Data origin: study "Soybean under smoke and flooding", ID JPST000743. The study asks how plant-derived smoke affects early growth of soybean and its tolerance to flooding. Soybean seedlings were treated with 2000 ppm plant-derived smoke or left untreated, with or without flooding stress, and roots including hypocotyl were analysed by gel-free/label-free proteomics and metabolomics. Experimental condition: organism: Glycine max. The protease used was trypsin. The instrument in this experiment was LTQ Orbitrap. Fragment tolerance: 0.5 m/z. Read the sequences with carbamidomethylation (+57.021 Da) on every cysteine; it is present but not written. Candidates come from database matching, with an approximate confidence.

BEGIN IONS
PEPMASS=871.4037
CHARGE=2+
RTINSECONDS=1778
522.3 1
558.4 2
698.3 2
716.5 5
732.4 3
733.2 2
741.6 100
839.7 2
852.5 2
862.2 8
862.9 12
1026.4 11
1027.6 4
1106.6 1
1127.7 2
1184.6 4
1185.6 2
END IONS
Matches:
1) FIPAEGTPEYDEM(+15.99)VK: 90%
Molecular formula: C78H116N16O27S | Calculated mass: 1740.7917 Da | Mass error: +0.7 ppm | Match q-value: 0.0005
Annotation: 522.3 [y(4)+] | 1026.4 [y(8)+] | 1184.6 [y(10)+] | 741.6 [y(13)++] | 558.4 [b(5)+] | 716.5 [b(7)+] | 732.4 [y(13)-H2O++] | 698.3 [b(7)-H2O+] | 1027.6 [y(8)+ 13C] | 1185.6 [y(10)+ 13C]